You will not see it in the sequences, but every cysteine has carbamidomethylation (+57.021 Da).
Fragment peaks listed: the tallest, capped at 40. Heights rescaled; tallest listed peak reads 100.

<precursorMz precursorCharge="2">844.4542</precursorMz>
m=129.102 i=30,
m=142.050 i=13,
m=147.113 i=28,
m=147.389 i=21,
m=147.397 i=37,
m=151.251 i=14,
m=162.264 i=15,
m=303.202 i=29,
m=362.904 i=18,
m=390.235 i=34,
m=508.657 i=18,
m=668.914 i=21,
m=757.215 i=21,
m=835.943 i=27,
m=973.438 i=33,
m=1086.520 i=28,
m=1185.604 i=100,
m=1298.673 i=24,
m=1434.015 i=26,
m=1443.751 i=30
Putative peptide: [Gln->pyro-Glu]-QRETQSPYIVLSGVK
Reliability: probable
Modifications: cyclisation to pyroglutamate on the N-terminus; Chemical formula: C75H122N20O24; Mass error: -0.1 ppm; Backbone bonds with an ion: 5 of 14; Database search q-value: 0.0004; Precursor neutral mass: 1686.894 Da
Peak annotations: 147.11 y1; 303.20 y3; 390.24 y4; 973.44 b8; 1086.52 b9; 1298.67 b11; 129.10 y1-H2O; 835.94 precursor-NH3++

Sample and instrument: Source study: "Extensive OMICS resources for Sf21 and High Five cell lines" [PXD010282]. The study's record names Spodoptera frugiperda and Trichoplusia ni. Sample details: strain: High Five; material: cells; extract: tryptic peptides, high pH reversed-phase prefractionated; method: MaxQuant Andromeda peak list, HCD FTMS. Protease for the digest: trypsin. Charge deconvolution was applied to those fragments whose charge was readable.